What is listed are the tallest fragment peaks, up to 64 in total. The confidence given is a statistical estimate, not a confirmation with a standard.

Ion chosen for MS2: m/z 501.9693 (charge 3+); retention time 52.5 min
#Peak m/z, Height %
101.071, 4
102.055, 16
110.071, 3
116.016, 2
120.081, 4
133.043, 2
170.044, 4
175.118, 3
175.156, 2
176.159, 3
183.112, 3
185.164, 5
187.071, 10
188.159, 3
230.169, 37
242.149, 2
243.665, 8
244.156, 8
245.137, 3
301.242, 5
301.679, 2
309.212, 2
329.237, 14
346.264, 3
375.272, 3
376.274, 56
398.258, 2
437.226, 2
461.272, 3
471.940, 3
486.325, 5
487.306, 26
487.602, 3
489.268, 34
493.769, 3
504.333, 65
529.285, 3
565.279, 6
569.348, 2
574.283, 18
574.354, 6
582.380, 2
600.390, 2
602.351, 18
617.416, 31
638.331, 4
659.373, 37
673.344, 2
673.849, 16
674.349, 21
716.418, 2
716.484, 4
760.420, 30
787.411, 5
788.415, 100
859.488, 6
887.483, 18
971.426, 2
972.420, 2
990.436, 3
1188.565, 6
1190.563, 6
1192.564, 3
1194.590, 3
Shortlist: {"(tmt)-VC(cam)LGEVLQK(tmt)": "very high"}
Formula: C61[13C]8H120N14[15N]2O18S
Calculated monoisotopic mass: 1502.8896 Da
Mass error: -2.4 ppm
Share of listed intensity explained: 76%
Backbone bonds with an ion: 8 of 8
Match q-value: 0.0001
Protein match: DNA-directed RNA polymerase I subunit RPA1 (POLR1A, O95602)
Position in protein: 1288-1296
Protein's organism: Homo sapiens
Neutral mass: 1502.886 Da
Interpreted peaks: 101.071 (immonium Q), 102.055 (immonium E), 133.043 (immonium C(cam)), 187.071 (int(GE)), 230.169 (cleaved tag), 242.149 (int(LQ)), 244.156 (y2-NH3++), 301.242 (a1), 309.212 (y3++), 329.237 (b1), 376.274 (y1), 461.272 (a2), 486.325 (y2-H2O), 487.306 (y2-NH3), 489.268 (b2), 504.333 (y2), 574.354 (a3), 600.390 (y3-NH3), 602.351 (b3), 617.416 (y3), 659.373 (b4), 716.484 (y4), 760.420 (a5), 788.415 (b5), 859.488 (a6), 887.483 (b6)

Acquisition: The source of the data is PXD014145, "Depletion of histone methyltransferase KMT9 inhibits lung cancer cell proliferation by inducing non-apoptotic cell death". The sample comes from Homo sapiens. The sample: strain: A549; material: cells; time: 3 days after transfection; medium: DMEM with 10% fetal calf serum; mixed conditions: siControl and siKMT9alpha knock-down, 4 replicates each. Proteins were subjected to digestion with trypsin. Instrument used: Q Exactive. Fragmentation used: HCD.